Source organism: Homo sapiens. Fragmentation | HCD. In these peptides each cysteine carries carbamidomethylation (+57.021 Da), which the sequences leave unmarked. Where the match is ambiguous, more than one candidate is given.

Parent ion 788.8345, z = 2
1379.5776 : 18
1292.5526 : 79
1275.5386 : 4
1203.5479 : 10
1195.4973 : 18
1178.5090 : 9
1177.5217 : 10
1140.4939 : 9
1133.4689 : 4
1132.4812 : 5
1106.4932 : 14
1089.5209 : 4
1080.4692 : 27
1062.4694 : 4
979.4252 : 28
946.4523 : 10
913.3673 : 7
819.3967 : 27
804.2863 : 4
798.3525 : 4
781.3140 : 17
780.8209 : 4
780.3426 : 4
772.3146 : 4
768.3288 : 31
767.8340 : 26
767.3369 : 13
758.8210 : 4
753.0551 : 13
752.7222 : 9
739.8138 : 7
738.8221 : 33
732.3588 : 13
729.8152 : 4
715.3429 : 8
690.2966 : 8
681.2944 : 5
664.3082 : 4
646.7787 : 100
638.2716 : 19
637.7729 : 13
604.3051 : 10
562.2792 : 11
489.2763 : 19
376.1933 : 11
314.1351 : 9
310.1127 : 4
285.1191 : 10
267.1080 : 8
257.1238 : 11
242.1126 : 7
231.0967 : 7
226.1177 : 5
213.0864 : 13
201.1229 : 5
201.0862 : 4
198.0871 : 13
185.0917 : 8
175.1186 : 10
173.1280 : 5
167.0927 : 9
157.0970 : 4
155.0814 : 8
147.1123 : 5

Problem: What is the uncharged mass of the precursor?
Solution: In daltons, 1575.654, from (m/z − 1.00728) × 2.

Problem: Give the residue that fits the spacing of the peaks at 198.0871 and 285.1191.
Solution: A difference of 87.0320 is observed; it matches serine (S), residue mass 87.0320.

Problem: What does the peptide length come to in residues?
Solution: It contains 14 residues.

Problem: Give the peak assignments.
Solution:
646.7787  y11++
1292.5526  y11
738.8221  y13++
979.4252  y8
819.3967  y7
1080.4692  y9
638.2716  y11-NH3++
489.2763  y4
1379.5776  y12
1195.4973  y10
732.3588  y6
213.0864  internal PD
637.7729  y11-H2O++
198.0871  b2
257.1238  a3
376.1933  y3
175.1186  y1
285.1191  b3
604.3051  y5
314.1351  internal PDT
185.0917  internal PS
715.3429  y6-NH3
267.1080  b3-H2O
690.2966  y12++
681.2944  y12-H2O++
729.8152  y13-H2O++
1062.4694  y9-H2O
157.0970  internal PS-CO

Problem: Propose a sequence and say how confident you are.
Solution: [Carbamyl]-GPSPDTCSQDLNSR (confidence 0.99)